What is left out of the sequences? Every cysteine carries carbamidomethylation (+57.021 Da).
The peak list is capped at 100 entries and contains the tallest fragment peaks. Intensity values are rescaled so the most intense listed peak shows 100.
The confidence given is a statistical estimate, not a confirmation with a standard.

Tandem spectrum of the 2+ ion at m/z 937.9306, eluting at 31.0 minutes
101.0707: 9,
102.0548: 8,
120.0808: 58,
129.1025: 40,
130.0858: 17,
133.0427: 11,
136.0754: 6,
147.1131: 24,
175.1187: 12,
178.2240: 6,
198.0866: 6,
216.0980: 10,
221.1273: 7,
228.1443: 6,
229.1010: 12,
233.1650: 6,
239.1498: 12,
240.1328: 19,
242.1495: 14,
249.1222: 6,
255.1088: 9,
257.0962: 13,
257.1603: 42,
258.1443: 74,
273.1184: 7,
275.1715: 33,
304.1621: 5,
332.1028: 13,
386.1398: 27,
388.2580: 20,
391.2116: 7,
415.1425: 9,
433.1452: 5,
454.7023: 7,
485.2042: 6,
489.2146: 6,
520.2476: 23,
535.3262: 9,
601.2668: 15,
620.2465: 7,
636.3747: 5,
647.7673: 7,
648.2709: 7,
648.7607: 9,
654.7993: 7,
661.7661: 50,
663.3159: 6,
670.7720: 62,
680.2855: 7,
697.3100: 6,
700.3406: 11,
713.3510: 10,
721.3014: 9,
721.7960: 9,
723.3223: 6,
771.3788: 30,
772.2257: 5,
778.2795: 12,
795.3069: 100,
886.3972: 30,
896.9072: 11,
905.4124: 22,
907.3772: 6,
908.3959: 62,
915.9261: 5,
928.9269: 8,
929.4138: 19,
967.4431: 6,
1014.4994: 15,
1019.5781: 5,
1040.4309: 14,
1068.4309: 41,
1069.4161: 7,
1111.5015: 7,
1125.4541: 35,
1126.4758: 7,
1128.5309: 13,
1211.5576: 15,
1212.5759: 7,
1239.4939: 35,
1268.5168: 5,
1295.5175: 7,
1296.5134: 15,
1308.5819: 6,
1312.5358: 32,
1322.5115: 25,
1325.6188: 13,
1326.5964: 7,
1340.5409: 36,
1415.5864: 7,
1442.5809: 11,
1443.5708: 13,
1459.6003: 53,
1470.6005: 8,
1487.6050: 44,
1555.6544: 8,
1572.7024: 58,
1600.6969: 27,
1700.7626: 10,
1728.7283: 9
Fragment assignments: 147.11 y_1; 275.17 y_2; 388.26 y_3; 535.33 y_4; 636.37 y_5; 228.14 b_2; 391.21 b_3; 520.25 b_4; 680.29 b_5; 795.31 b_6; 908.40 b_7; 454.70 b_7 2+; 1068.43 b_8; 1125.45 b_9; 1239.49 b_10; 620.25 b_10 2+; 1340.54 b_11; 670.77 b_11 2+; 1487.61 b_12; 1600.70 b_13; 1728.73 b_14; 129.10 y_1-H2O; 130.09 y_1-NH3; 257.16 y_2-H2O; 258.14 y_2-NH3; 1700.76 y_14-H2O; 778.28 b_6-NH3; 1322.51 b_11-H2O; 661.77 b_11-H2O 2+; 1470.60 b_12-NH3; 1040.43 a_8; 1572.70 a_13; 928.93 precursor-H2O 2+; 929.41 precursor-NH3 2+; 198.09 internal NT-H2O; 216.10 internal NT; 221.13 internal TF-CO; 242.15 internal IQ; 249.12 internal TF; 255.11 internal GNT-H2O; 273.12 internal GNT; 332.10 internal CGN; 101.07 Q immonium; 102.05 E immonium; 120.08 F immonium; 133.04 C(cam) immonium; 136.08 Y immonium
Possible identities:
  RAYECDLCGNTFIQK | high
PTMs: only the fixed ones
Precursor error: +0.8 ppm
Intensity explained: 65%
Bond coverage: 13 of 14
Precursor neutral mass: 1873.847 Da
Residues whose order the peaks leave open: R1-A2

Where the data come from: Conditions of this sample: run type: standard. Ion dissociation was performed by HCD. The sample consists of synthetic peptides.